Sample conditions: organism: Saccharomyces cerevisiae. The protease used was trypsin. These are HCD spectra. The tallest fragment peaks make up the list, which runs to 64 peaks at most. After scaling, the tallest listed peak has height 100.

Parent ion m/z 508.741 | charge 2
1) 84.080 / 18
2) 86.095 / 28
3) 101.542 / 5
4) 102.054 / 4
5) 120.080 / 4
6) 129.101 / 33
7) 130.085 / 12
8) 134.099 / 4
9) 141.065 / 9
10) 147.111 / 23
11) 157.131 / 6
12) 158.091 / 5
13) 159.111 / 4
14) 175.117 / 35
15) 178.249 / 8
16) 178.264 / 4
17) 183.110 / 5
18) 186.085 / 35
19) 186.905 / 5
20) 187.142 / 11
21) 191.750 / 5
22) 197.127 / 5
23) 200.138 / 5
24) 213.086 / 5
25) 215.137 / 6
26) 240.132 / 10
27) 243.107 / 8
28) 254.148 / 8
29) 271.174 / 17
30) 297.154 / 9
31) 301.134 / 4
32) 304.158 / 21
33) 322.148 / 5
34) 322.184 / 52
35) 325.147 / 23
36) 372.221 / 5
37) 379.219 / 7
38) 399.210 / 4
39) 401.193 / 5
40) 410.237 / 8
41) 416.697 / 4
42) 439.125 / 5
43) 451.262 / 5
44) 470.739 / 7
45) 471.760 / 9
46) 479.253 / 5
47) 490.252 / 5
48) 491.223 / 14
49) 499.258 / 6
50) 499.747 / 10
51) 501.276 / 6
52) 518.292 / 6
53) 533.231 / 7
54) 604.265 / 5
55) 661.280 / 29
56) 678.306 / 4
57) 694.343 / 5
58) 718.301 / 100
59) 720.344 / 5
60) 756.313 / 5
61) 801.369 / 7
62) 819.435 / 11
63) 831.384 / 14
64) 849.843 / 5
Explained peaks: 175.117 = y1 +R; 304.158 = y2 +E; 533.231 = y4 +ND; 604.265 = y5 +A; 661.280 = y6 +G; 718.301 = y7 +G; 831.384 = y8 +L; 186.085 = b3 +GGA; 322.148 = y6-18^2; 158.091 = a3; 243.107 = int GAN; 86.095 = Imm-L/I; 102.054 = Imm-E
Top candidate: GGALGGANDER
Estimated confidence: 99%
Molecular formula: C39H65N15O17; Theoretical neutral mass: 1015.4683 Da; Intensity explained: 39%; Cleavages seen: 7 of 10; Precursor neutral mass: 1015.467 Da